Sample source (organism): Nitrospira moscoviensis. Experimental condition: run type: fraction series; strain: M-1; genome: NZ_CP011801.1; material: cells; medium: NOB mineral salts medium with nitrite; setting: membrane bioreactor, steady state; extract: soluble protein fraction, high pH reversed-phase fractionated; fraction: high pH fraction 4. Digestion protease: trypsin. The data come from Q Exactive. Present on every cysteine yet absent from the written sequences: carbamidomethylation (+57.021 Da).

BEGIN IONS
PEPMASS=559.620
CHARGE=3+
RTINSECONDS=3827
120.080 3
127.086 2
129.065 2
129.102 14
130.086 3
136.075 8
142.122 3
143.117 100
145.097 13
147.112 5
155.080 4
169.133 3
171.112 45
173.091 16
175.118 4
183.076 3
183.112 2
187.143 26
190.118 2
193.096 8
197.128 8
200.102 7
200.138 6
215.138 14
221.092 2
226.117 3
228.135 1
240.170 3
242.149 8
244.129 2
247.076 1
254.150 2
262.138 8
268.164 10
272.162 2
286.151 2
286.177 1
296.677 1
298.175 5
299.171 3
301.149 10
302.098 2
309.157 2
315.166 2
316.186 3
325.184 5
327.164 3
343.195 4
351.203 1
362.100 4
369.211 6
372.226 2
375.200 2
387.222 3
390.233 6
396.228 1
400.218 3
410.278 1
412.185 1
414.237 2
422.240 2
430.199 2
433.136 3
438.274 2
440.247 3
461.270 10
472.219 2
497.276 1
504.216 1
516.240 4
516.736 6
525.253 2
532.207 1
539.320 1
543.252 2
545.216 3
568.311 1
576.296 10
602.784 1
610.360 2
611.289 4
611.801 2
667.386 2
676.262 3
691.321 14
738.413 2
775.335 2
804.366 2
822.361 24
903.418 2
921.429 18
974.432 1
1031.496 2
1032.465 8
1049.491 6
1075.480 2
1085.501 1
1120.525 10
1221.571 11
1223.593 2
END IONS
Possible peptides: {"GLATITAQVMDDAKDK": "99%"}
Chemical formula: C70H121N19O26S; Theoretical neutral mass: 1675.8451 Da; Share of listed intensity explained: 81%; Bonds covered: 14 of 15; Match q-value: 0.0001; From protein: Light-independent protochlorophyllide reductase subunit B-like C-terminal domain-containing protein (NITMOv2_0340, A0A0K2G743); Position in protein: 230-245; Organism: Nitrospira moscoviensis; Neutral mass: 1675.838 Da
Assigned peaks: 129.102 y1-H2O | 130.086 y1-NH3 | 143.117 a2 | 145.097 int(AT-CO) | 147.112 y1 | 155.080 int(AT-H2O) | 171.112 b2 | 173.091 int(AT) | 187.143 int(TI-CO) | 197.128 int(TI-H2O) | 200.102 int(AQ) | 200.138 int(AK) | 215.138 int(TI) | 228.135 int(QV) | 242.149 b3 | 244.129 y2-H2O | 262.138 y2 | 268.164 int(LAT-H2O) | 286.177 int(LAT) | 298.175 int(TIT-H2O) | 299.171 int(AQV) | 301.149 int(TAQ) | 302.098 int(DDA) | 315.166 int(DAK) | 316.186 int(TIT) | 325.184 b4-H2O | 343.195 b4 | 362.100 int(MDD) | 372.226 y3-H2O | 387.222 int(ATIT) | 390.233 y3 | 400.218 int(TAQV) | 433.136 int(MDDA) | 461.270 y4 | 516.240 y9-H2O^2 | 516.736 y9-NH3^2 | 525.253 y9^2 | 539.320 b6-H2O | 576.296 y5 | 611.289 y11^2 | 691.321 y6 | 738.413 b8-H2O | 822.361 y7 | 903.418 y8-H2O | 921.429 y8 | 1032.465 y9-NH3 | 1049.491 y9 | 1120.525 y10 | 1221.571 y11